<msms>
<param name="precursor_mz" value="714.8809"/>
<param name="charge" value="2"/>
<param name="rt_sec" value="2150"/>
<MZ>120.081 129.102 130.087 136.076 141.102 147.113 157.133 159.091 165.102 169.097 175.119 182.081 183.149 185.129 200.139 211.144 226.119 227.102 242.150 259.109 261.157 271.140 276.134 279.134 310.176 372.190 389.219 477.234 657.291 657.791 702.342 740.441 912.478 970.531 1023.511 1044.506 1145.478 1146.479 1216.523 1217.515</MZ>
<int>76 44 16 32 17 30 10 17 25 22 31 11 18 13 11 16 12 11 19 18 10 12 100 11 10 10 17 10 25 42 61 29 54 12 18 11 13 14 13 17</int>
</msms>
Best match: FQIQPLPQSENK, probability 0.99
Intensity explained: 56%
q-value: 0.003
From protein: PHD finger protein 21A (PHF21A, Q96BD5)
Protein positions: 72-83
Taxon: Homo sapiens
Observed mass: 1427.747 Da
Fragment assignments: y1 (147.113), y2 (261.157), y4 (477.234), y6 (702.342), y8 (912.478), b2 (276.134), b3 (389.219), y1-H2O (129.102), y1-NH3 (130.087), y9-NH3 (1023.511), b2-NH3 (259.109), b3-NH3 (372.190), int(PL-CO) (183.149), int(PL) (211.144), int(QP) (226.119), int(QI) (242.150), Imm-F (120.081)

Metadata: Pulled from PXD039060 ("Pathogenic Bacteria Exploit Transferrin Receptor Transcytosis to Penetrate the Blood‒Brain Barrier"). Derived from Homo sapiens. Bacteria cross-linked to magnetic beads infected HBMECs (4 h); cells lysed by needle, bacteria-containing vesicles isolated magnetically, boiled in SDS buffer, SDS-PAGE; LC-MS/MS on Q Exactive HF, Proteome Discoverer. The sample: strain: HBMEC (human brain microvascular endothelial cells). Protein cleavage by trypsin. Setup: Q Exactive HF, HCD.